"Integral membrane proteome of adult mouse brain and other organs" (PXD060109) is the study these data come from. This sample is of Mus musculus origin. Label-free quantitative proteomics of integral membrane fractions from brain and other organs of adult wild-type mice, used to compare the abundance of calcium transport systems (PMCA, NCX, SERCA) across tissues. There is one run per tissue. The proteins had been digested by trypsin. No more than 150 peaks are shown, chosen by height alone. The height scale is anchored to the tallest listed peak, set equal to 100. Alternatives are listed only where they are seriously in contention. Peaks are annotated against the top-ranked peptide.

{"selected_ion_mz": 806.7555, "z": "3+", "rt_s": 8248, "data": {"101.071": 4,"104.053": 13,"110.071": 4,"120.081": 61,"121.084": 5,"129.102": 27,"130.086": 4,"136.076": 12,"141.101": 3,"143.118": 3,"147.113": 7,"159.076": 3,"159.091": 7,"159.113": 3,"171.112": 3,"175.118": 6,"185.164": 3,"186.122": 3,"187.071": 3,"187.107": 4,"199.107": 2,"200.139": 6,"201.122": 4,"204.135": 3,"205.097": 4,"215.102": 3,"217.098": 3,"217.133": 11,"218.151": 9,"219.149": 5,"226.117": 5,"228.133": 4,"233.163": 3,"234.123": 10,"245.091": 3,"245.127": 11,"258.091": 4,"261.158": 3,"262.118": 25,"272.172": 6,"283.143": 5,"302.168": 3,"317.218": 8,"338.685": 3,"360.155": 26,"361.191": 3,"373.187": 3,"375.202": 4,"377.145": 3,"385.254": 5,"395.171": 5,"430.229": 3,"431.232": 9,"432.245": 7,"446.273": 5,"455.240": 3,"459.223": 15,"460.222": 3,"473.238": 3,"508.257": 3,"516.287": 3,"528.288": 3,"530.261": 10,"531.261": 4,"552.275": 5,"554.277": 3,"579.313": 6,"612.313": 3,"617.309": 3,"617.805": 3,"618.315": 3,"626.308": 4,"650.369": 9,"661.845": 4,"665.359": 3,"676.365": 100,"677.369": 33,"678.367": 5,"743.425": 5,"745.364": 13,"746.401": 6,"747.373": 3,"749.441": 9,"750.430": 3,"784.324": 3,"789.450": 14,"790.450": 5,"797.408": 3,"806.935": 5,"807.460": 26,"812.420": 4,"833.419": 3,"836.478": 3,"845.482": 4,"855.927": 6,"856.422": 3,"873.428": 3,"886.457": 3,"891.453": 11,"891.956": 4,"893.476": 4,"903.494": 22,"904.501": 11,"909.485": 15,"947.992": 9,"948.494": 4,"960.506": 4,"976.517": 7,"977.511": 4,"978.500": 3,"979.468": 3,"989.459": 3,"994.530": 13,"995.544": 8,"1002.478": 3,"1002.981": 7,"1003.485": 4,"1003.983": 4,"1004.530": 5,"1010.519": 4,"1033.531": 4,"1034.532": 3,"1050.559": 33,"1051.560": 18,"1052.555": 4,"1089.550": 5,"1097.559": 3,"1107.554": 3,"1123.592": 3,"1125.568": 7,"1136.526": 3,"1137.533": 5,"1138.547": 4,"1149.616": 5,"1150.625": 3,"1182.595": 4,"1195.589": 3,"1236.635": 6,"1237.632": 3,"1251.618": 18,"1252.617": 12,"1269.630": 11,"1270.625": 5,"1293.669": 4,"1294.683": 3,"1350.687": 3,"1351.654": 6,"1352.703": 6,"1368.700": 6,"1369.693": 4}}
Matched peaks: 104.053 immonium M, 120.081 immonium F, 121.084 immonium F 13C, 129.102 y1-H2O, 130.086 y1-NH3, 143.118 int GI-CO, 147.113 y1, 159.076 int GT, 159.113 y3^2, 171.112 int GI, 187.107 int VS, 200.139 y2-H2O, 201.122 y2-NH3, 205.097 int FG, 215.102 int DV, 217.133 int PF-CO, 218.151 y2, 228.133 int NI, 234.123 int FN-CO, 245.127 int PF, 262.118 int FN, 317.218 y3, 338.685 y6^2, 360.155 int PFD, 375.202 int FNI, 377.145 int SGTM, 432.245 y4, 446.273 b4, 459.223 int PFDV, 460.222 int PFDV 13C, 473.238 int IPFD, 530.261 int PFDVA, 531.261 int PFDVA 13C, 554.277 b11-H2O^2, 579.313 y5, 626.308 b13-H2O^2, 650.369 b6, 676.365 y6, 677.369 y6 13C, 678.367 y6 13C2, 749.441 b7, 789.450 y7, 790.450 y7 13C, 836.478 b8, 886.457 y8-NH3, 893.476 b9, 903.494 y8, 904.501 y8 13C, 976.517 b10-H2O, 994.530 b10, 1033.531 y9-NH3, 1034.532 y9-NH3 13C, 1050.559 y9, 1051.560 y9 13C, 1052.555 y9 13C2, 1107.554 b11-H2O, 1125.568 b11, 1149.616 y10, 1150.625 y10 13C, 1182.595 b12, 1251.618 b13-H2O, 1252.617 b13-H2O 13C, 1269.630 b13, 1270.625 b13 13C, 1293.669 y12, 1294.683 y12 13C, 1350.687 b14-H2O, 1351.654 b14-NH3, 1368.700 b14, 1369.693 b14 13C
Candidates:
* KFGIGFVSGTMGSVFNIPFDVAK, high, 99%
Chemical formula: C114H172N26O30S
Theoretical neutral mass: 2417.2453 Da
Intensity explained: 66%
Bond coverage: 18 of 22
Protein's organism: Mus musculus
Order not shown by the fragments: K1-I4, G5-F6